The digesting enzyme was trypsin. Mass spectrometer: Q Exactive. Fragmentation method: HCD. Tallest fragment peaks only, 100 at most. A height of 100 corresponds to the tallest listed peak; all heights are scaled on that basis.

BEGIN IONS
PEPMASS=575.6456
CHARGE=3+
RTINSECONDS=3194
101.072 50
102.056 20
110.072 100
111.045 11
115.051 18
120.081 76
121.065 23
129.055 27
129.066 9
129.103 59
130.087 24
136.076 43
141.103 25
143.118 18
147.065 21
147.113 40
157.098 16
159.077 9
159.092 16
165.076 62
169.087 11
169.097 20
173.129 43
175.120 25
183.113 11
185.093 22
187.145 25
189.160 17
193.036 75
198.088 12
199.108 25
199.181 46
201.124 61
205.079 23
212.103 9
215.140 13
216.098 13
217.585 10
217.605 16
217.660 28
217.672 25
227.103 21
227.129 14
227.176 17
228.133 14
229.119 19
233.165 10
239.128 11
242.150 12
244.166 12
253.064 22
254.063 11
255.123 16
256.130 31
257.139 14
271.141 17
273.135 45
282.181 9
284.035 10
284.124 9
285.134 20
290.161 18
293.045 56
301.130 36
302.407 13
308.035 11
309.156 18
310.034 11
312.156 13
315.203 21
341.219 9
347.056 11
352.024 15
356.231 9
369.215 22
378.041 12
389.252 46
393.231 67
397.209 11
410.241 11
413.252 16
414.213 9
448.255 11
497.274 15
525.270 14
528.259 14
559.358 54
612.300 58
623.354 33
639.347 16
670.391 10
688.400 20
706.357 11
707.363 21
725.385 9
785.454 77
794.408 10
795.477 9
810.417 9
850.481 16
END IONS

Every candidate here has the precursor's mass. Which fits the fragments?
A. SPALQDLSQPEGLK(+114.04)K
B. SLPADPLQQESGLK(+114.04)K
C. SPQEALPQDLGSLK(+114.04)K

The answer is A.

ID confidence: 99%
Peaks accounted for:
* 101.072 = imm. Q
* 102.056 = imm. E
* 129.103 = y1-H2O
* 130.087 = y1-NH3
* 147.113 = y1
* 157.098 = a2
* 185.093 = b2
* 228.133 = a3
* 256.130 = b3
* 282.181 = int PAL
* 284.124 = int PEG
* 341.219 = a4
* 369.215 = b4
* 389.252 = y2
* 393.231 = y6++
* 397.209 = int PEGL
* 410.241 = int PALQ
* 413.252 = int GLK(+114.04)
* 448.255 = y7-H2O++
* 497.274 = b5
* 525.270 = int PALQD
* 559.358 = y4
* 612.300 = b6
* 639.347 = int PEGLK(+114.04)
* 670.391 = y5-H2O
* 688.400 = y5
* 725.385 = b7
* 785.454 = y6
* 794.408 = b8-H2O